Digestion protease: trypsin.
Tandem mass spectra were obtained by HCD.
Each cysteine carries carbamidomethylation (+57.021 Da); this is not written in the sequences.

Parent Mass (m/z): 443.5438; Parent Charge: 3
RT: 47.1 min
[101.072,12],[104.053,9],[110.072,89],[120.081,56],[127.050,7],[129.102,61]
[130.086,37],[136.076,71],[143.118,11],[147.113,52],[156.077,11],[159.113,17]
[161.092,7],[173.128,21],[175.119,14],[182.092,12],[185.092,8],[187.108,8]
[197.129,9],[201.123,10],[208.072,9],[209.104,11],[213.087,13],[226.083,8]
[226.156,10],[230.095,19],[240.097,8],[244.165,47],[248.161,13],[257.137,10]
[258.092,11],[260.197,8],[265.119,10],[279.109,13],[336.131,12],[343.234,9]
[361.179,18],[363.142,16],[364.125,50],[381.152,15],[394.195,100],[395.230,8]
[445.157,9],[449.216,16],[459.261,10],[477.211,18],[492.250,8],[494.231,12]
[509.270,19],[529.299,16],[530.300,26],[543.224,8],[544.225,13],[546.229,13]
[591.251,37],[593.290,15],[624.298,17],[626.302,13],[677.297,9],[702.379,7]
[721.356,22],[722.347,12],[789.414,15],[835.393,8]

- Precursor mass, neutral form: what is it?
  Applying (m/z − 1.00728) × 3 yields 1327.610 Da.

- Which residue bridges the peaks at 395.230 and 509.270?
  The spacing comes out at 114.040. That corresponds to asparagine (N), residue mass 114.043.

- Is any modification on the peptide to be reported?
  No, there is none to report.

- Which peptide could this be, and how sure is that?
  QDHINPDNFTK [0.99]

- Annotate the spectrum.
  101.072 a1
110.072 immonium H
120.081 immonium F
129.102 y1-18
130.086 y1-17
147.113 y1
185.092 internal PD-28
213.087 internal PD
226.083 b2-18
248.161 y2
361.179 y6(2+)
363.142 b3-18
364.125 b3-17
381.152 b3
395.230 y3
477.211 b4-17
492.250 y4-17
494.231 b4
509.270 y4
591.251 b5-17
624.298 y5
721.356 y6
835.393 y7

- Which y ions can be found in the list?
  y1, y2, y3, y4, y5, y6 and y7.